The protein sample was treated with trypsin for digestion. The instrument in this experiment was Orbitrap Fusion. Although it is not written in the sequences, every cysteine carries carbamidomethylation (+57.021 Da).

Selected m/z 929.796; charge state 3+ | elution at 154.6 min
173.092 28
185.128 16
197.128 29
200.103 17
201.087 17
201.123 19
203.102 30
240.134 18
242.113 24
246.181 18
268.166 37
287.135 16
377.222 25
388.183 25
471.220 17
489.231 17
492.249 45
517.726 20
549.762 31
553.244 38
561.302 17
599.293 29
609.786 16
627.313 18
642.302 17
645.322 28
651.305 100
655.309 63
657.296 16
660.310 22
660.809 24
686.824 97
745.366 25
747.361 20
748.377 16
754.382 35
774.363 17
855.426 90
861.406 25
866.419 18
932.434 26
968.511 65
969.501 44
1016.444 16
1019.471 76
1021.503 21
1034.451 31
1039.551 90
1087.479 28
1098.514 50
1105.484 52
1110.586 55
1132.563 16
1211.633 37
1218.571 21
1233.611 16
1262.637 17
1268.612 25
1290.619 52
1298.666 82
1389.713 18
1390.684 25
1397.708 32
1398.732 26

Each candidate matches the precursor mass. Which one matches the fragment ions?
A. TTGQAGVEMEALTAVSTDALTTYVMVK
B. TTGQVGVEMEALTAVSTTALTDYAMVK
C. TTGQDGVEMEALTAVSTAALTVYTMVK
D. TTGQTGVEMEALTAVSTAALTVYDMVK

Select D (TTGQTGVEMEALTAVSTAALTVYDMVK).

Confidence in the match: confident
Peak labels: internal TA at 173.092; internal AL at 185.128; internal EA at 201.087; internal TV at 201.123; b_2 at 203.102; b_3-H2O at 242.113; y_2 at 246.181; internal TGQ at 287.135; y_3 at 377.222; b_4 at 388.183; b_5-H2O at 471.220; b_5 at 489.231; y_4 at 492.249; b_7-H2O at 627.313; b_7 at 645.322; y_5 at 655.309; y_6 at 754.382; b_8 at 774.363; y_7 at 855.426; y_8 at 968.511; b_10-H2O at 1016.444; b_10 at 1034.451; y_9 at 1039.551; b_11-H2O at 1087.479; b_11 at 1105.484; y_10 at 1110.586; y_11 at 1211.633; b_12 at 1218.571; y_12 at 1298.666
Likely also present: AASRPVNDSAEVAQVGTISANGESEIGR [z=3] - y_5 at 561.302; y_7 at 747.361; y_8 at 861.406; y_10 at 1019.471; b_11 at 1098.514; y_11 at 1132.563; y_12 at 1233.611